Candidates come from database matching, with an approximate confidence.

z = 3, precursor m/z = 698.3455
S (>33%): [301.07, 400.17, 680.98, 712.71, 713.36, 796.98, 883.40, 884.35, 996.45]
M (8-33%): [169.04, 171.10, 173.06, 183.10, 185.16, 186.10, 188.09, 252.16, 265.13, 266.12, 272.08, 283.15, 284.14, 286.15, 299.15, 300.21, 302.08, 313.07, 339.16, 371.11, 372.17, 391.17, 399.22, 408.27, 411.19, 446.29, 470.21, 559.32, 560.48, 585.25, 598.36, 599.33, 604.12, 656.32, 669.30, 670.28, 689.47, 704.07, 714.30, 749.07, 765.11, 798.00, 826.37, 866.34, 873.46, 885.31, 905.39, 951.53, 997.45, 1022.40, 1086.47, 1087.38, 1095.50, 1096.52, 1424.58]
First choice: LGQSDPAPLQHQM[Oxidation]DIYQK[Label:13C(6)15N(2)] [0.99]
Mods: oxidation on M13 and a heavy SILAC label on K18; Chemical formula: C84[13C]6H141N23[15N]2O30S; Intensity explained: 27%; Bond coverage: 10 of 17; Source protein: Transketolase (TKT, P29401); Position in protein: 187-204; Organism: Homo sapiens
Matched peaks: 283.15: y2; 446.29: y3; 559.32: y4; 411.19: y6^2+; 1086.47: y8; 1424.58: y11; 713.36: y11^2+; 796.98: y13^2+; 171.10: b2; 299.15: b3; 598.36: b6; 669.30: b7; 265.13: y2-H2O; 266.12: y2-NH3; 656.32: y5-H2O; 670.28: b7 isotope; 1087.38: y8 isotope

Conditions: The sample under study is from Homo sapiens. The peptides were measured on Orbitrap Fusion. Fragments were measured at unit resolution, so match them within 0.5 m/z.